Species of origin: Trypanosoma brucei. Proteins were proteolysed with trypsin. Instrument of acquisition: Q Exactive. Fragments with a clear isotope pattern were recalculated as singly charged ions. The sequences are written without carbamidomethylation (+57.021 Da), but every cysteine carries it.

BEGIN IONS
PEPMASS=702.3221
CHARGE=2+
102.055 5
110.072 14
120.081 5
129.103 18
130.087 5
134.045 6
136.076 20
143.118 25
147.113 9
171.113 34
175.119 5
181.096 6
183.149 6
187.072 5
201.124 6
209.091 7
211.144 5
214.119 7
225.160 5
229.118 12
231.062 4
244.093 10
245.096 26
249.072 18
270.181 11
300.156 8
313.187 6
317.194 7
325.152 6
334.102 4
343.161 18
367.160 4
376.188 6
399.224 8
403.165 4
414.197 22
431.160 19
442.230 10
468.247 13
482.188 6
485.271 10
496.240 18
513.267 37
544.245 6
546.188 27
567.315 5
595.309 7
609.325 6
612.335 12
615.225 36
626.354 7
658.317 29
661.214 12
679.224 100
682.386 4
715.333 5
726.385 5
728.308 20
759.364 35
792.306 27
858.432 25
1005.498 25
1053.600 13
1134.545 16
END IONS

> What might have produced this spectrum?
AVENVVLPM[+15.9949]GEDD, 99%

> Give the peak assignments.
134.045,y1 +D
249.072,y2 +D
679.224,y6
792.306,y7 +L
171.113,b2 +AV
300.156,b3 +E
414.197,b4 +N
513.267,b5 +V
612.335,b6 +V
231.062,y2-H2O
615.225,y6-CH4SO
661.214,y6-H2O
728.308,y7-CH4SO
496.240,b5-NH3
595.309,b6-NH3
143.118,a2
485.271,a5
313.187,int(NVV)
325.152,int(VEN-H2O)
343.161,int(VEN)
431.160,int(PM[+15.9949]GE)
442.230,int(VENV)
546.188,int(PM[+15.9949]GED)
102.055,immonium E

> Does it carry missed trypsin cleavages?
None were missed.

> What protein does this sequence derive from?
GTP-binding nuclear protein (Tb03.27F10.90, Q57WZ3), residues 205 to 217.

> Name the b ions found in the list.
b2, b3, b4, b5 and b6.

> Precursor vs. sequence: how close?
The computed m/z is 702.3216; the error is therefore +0.7 ppm.